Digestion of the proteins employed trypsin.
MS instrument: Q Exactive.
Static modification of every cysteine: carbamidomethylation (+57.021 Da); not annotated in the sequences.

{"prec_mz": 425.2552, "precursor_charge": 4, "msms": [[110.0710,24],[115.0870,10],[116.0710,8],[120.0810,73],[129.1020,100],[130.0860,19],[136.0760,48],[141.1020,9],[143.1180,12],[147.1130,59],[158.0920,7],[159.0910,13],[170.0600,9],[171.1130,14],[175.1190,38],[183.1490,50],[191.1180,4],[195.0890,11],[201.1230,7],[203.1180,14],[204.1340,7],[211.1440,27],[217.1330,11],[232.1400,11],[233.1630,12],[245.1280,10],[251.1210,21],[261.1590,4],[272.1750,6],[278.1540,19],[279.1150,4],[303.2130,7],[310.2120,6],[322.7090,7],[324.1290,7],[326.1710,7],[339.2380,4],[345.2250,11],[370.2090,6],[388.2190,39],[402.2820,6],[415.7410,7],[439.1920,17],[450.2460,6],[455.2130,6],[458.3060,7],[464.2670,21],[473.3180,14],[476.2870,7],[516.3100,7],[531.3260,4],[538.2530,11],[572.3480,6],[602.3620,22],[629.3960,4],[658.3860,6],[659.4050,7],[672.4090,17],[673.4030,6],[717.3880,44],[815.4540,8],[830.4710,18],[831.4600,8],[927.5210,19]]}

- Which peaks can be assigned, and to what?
  175.1190  y1 +R
303.2130  y2 +K
402.2820  y3 +V
473.3180  y4 +A
602.3620  y5 +E
717.3880  y6 +D
830.4710  y7 +L
415.7410  y7(2+)
927.5210  y8 +P
464.2670  y8(2+)
171.1130  b2 +LG
672.4090  b6
158.0920  y1-17
143.1180  a2
310.2120  int PLV
326.1710  int PLD
339.2380  int KPL
455.2130  int PLDE
136.0760  Imm-Y

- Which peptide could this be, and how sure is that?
  LGYKPLVPLDEAVKR 99%

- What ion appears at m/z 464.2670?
  At m/z 464.2670 the ion is y8(2+), which denotes the last 8 residues (PLDEAVKR), charge 2+.

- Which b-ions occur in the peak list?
  b2 and b6.

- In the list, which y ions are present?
  y1, y2, y3, y4, y5, y6, y7 and y8.

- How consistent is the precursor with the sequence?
  Calculation gives m/z 425.2542, hence an error of +2.4 ppm.